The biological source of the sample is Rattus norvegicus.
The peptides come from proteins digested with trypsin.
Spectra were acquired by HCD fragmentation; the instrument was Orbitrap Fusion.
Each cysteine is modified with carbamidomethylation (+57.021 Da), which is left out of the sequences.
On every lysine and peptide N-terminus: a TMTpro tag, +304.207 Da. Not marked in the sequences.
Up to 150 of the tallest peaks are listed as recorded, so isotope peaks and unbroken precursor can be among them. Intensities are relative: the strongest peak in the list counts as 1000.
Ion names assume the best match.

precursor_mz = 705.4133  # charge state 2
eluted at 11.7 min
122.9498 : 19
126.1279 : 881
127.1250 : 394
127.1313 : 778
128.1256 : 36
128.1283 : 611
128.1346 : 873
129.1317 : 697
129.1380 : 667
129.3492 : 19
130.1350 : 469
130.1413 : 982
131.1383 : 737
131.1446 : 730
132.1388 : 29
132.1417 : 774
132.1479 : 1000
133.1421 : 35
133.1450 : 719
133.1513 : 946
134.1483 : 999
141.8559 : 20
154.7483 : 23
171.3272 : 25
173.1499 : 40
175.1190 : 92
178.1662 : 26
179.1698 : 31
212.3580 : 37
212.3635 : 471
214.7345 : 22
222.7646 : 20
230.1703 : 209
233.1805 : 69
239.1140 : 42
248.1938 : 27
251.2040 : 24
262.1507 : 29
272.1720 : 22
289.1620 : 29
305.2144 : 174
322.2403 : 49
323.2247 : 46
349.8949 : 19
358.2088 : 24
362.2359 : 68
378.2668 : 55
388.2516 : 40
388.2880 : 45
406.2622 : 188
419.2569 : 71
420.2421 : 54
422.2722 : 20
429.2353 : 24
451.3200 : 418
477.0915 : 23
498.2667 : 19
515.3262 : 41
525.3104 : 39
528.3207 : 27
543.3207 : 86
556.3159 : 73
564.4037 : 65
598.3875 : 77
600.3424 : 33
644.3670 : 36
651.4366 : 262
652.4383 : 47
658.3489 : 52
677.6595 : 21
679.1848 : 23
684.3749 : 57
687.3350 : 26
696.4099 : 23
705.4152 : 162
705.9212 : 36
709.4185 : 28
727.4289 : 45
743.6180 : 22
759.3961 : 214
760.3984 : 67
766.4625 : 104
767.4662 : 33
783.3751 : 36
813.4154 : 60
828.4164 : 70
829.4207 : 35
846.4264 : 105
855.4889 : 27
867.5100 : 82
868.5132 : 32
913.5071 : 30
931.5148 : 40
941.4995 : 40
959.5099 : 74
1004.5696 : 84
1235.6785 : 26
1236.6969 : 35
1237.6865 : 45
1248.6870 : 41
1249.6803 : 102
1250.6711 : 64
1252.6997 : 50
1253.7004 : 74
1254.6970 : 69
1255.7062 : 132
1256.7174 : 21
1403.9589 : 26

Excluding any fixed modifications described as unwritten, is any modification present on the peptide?
No modifications to list.

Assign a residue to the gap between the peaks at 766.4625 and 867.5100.
Measured gap 101.0475 versus residue mass 101.0477: a match to threonine (T).

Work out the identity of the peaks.
451.32 [y1 +K]; 564.40 [y2 +I]; 651.44 [y3 +S]; 766.46 [y4 +D]; 867.51 [y5 +T]; 1004.57 [y6 +H]; 406.26 [b1 +T]; 543.32 [b2 +H]; 644.37 [b3 +T]; 759.40 [b4 +D]; 846.43 [b5 +S]; 959.51 [b6 +I]; 525.31 [b2-H2O]; 828.42 [b5-H2O]; 941.50 [b6-H2O]; 378.27 [a1]; 515.33 [a2]; 931.51 [a6]; 696.41 [prec-H2O(2+)]; 705.42 [prec(2+)]; 305.21 [tag ion]; 126.13 [reporter ion]; 127.13 [reporter ion]; 127.13 [reporter ion]; 128.13 [reporter ion]; 128.13 [reporter ion]; 128.13 [reporter ion]; 129.13 [reporter ion]; 129.14 [reporter ion]; 130.14 [reporter ion]; 130.14 [reporter ion]; 131.14 [reporter ion]; 131.14 [reporter ion]; 132.14 [reporter ion]; 132.14 [reporter ion]; 132.15 [reporter ion]; 133.14 [reporter ion]; 133.15 [reporter ion]; 133.15 [reporter ion]; 134.15 [reporter ion]; 652.44 [y3+i]; 705.92 [prec(2+)+i]; 760.40 [b4+i]; 767.47 [y4+i]; 829.42 [b5-H2O+i]; 868.51 [y5+i]

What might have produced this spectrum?
- THTDSIK 0.99

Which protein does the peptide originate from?
Eukaryotic translation initiation factor 4E member 2 (Predicted), isoform CRA_c (Eif4e2_predicted, A6JWL9), residues 157 to 163; number of other genes with the same peptide: 1.

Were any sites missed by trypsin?
Zero missed sites.